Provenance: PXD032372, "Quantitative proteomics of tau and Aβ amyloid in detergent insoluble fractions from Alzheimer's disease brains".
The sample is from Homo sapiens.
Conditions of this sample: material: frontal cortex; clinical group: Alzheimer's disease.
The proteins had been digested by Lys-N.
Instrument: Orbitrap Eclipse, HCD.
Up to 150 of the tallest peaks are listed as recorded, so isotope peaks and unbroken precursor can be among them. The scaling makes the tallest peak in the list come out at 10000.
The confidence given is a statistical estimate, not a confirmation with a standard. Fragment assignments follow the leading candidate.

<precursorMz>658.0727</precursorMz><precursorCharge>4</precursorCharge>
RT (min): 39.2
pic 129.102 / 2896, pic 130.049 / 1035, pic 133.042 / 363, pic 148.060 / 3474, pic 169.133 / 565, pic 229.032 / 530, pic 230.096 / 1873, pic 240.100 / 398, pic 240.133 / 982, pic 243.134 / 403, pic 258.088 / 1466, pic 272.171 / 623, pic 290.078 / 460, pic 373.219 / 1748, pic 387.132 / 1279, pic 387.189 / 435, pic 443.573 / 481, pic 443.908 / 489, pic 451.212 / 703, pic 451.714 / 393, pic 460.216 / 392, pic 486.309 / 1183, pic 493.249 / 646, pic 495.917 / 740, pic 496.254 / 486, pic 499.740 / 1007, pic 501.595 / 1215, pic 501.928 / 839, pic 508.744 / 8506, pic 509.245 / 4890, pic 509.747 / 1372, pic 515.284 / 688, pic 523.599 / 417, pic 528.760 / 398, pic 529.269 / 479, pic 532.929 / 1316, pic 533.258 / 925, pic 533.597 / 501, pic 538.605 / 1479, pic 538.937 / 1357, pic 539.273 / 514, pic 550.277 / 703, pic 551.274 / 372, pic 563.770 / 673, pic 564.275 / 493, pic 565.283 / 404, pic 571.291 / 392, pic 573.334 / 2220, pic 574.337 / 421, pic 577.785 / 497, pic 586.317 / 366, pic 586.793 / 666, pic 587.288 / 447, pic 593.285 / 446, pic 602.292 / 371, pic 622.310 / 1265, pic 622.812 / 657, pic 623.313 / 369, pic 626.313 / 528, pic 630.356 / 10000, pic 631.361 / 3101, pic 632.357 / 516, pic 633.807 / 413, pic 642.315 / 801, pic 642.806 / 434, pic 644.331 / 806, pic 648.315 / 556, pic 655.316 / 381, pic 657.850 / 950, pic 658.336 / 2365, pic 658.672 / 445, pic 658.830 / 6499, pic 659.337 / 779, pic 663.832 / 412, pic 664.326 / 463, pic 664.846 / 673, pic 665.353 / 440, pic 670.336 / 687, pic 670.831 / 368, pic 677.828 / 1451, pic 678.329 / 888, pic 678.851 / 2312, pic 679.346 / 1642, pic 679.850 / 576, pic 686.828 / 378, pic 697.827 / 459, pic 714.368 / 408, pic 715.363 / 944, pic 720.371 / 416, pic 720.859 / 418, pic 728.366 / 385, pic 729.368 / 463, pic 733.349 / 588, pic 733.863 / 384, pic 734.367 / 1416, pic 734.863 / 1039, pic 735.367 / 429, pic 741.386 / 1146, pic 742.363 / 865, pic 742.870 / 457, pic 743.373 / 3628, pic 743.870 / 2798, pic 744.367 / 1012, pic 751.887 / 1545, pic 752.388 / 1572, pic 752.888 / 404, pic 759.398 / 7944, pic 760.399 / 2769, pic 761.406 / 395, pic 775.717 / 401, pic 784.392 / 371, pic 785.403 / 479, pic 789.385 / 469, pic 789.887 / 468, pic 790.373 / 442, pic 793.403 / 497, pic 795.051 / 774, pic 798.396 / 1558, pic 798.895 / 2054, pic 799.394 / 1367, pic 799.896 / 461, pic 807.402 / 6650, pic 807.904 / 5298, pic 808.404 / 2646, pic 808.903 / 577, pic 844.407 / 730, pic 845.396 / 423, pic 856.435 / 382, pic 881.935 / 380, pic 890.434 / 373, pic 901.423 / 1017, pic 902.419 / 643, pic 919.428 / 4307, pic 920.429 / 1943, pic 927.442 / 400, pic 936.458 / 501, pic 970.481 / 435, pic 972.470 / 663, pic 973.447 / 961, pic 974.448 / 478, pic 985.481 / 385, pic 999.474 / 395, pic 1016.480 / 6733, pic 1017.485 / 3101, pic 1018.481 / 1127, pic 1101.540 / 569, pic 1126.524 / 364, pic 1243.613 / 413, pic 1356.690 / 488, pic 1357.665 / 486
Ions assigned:
* 272.17 = y2+ +RP
* 373.22 = y3+ +T
* 573.33 = y5+ +SL
* 630.36 = y6+ +G
* 759.40 = y7+ +E
* 919.43 = y8+ +C[+57.0215]
* 460.22 = y8++
* 1016.48 = y9+ +P
* 508.74 = y9++
* 387.19 = b3+ +KEE
* 515.28 = b4+ +K
* 715.36 = b6+ +EA
* 844.41 = b7+ +E
* 973.45 = b8+ +E
* 1101.54 = b9+ +K
* 551.27 = b9++
* 586.79 = b10++ +A
* 1243.61 = b11+ +A
* 622.31 = b11++
* 1356.69 = b12+ +L
* 678.85 = b12++
* 743.37 = b13++ +E
* 495.92 = b13+++
* 807.40 = b14++ +Q
* 538.61 = b14+++
* 741.39 = y7-H2O+
* 901.42 = y8-H2O+
* 451.21 = y8-H2O++
* 499.74 = y9-H2O++
* 1126.52 = y10-H2O+
* 563.77 = y10-H2O++
* 240.13 = b2-H2O+
* 626.31 = b5-H2O+
* 577.79 = b10-H2O++
* 670.34 = b12-NH3++
* 734.37 = b13-H2O++
* 798.40 = b14-H2O++
* 798.90 = b14-NH3++
* 230.10 = internal-PC[+57.0215]-CO
* 243.13 = internal-LE
* 258.09 = internal-PC[+57.0215]
* 290.08 = internal-C[+57.0215]E
* 387.13 = internal-PC[+57.0215]E
* 133.04 = immonium C(cam)
* 451.71 = y8-H2O++ isotope
* 496.25 = b13+++ isotope
* 509.25 = y9++ isotope
* 509.75 = y9++ 2nd isotope
* 538.94 = b14+++ isotope
* 539.27 = b14+++ 2nd isotope
* 564.28 = y10-H2O++ isotope
* 574.34 = y5+ isotope
* 622.81 = b11++ isotope
* 623.31 = b11++ 2nd isotope
* 631.36 = y6+ isotope
* 734.86 = b13-H2O++ isotope
* 735.37 = b13-H2O++ 2nd isotope
* 743.87 = b13++ isotope
* 744.37 = b13++ 2nd isotope
* 760.40 = y7+ isotope
* 761.41 = y7+ 2nd isotope
* 799.39 = b14-NH3++ isotope
* 799.90 = b14-NH3++ 2nd isotope
* 807.90 = b14++ isotope
* 808.40 = b14++ 2nd isotope
* 808.90 = b14++ 3rd isotope
* 902.42 = y8-H2O+ isotope
* 920.43 = y8+ isotope
* 974.45 = b8+ isotope
* 1017.49 = y9+ isotope
* 1018.48 = y9+ 2nd isotope
Call: KEEKEAEEKAALEQPC[+57.0215]EGSLTRP (0.99)
Mods: carbamidomethylation on C16
Bond coverage: 17 of 22
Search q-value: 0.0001
Observed mass: 2628.262 Da
Stretches of unproven order: K1-E3, E5-A6, S19-L20, R22-P23